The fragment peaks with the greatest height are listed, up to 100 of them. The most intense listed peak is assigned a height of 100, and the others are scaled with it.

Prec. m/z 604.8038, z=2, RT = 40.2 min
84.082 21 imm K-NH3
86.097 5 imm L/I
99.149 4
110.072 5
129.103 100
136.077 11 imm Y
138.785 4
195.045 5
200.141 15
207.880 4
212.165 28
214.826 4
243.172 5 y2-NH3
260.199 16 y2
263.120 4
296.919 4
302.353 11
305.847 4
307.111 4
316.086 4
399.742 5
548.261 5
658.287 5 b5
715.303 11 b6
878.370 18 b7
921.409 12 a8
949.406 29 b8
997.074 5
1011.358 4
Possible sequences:
  REENEGYAKL, probability 90%
Elemental formula: C51H81N15O19 | Monoisotopic mass: 1207.5833 Da | Share of listed intensity explained: 38% | From protein: THO complex subunit 2 (THOC2, Q8NI27) | Species: Homo sapiens | Neutral mass: 1207.593 Da

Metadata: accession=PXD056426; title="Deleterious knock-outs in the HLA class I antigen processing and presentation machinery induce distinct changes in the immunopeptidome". In terms of species, the sample is from Homo sapiens. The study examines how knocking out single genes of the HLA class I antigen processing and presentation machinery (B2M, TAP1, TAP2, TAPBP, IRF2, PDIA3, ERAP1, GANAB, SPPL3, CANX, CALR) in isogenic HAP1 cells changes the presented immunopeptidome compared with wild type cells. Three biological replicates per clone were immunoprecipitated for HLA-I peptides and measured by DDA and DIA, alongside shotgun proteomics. Recorded for this sample: strain: HAP1; material: cultured cells; extract: HLA class I immunopeptides (W6/32 immunoprecipitation). Sample preparation did not include digestion with a protease. Fragmentation by HCD; spectra measured on Q Exactive HF.